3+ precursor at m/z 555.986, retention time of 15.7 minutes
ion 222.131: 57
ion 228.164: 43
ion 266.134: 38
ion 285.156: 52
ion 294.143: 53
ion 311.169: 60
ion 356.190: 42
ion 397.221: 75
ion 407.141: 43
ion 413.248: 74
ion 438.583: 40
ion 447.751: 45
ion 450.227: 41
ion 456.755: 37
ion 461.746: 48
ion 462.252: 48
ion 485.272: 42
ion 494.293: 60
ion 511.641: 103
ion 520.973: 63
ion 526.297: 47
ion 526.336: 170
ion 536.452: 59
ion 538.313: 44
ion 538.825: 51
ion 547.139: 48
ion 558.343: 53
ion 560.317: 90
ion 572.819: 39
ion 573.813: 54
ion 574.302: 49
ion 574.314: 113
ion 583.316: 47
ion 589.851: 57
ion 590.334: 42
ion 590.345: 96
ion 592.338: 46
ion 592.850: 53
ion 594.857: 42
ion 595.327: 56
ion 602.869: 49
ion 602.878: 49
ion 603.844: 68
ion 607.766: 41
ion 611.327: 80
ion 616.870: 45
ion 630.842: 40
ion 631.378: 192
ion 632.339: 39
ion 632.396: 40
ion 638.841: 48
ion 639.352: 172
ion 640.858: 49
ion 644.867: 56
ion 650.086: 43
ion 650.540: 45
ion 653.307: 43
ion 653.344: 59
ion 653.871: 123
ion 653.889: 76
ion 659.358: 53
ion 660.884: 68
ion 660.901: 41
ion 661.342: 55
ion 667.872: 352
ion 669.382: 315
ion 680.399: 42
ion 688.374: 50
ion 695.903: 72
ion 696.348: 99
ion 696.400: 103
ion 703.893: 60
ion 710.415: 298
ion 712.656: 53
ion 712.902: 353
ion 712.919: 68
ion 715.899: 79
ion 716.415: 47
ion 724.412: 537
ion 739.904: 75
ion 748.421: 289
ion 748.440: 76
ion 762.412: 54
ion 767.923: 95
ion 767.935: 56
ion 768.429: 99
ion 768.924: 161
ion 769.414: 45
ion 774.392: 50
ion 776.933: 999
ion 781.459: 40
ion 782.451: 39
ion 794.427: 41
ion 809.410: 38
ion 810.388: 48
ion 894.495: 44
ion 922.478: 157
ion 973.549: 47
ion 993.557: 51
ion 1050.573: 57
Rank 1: IGASGVGRSHIKNGLLS
ID confidence: 0.99
Modified residues: none
Formula: C71H124N24O22
Theoretical neutral mass: 1664.9322 Da
Cleavages seen: 10 of 16
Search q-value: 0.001
Protein match: 55 kDa erythrocyte membrane protein (Mpp1, P70290)
Observed mass: 1664.936 Da
Peaks accounted for: 631.378 y6; 669.382 y13++; 712.902 y14++ +S; 748.421 y15++ +A; 776.933 y16++ +G; 485.272 b6; 922.478 b10; 461.746 b10++; 639.352 b13++ +IKN; 667.872 b14++ +G; 724.412 b15++ +L; 703.893 y14-H2O++; 739.904 y15-NH3++; 767.923 y16-H2O++; 311.169 b4-H2O; 630.842 b13-NH3++; 659.358 b14-NH3++; 715.899 b15-NH3++; 894.495 a10; 285.156 int(NGL); 462.252 b10++ isotope; 768.429 y16-H2O++ isotope; 768.924 y16-H2O++ 2nd isotope

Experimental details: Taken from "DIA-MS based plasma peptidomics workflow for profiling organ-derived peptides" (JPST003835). The specimen is from Mus musculus. Conditions of this sample: material: kidney; extract: endogenous peptide extract. Sample preparation did not include digestion with a protease. MS used: timsTOF HT.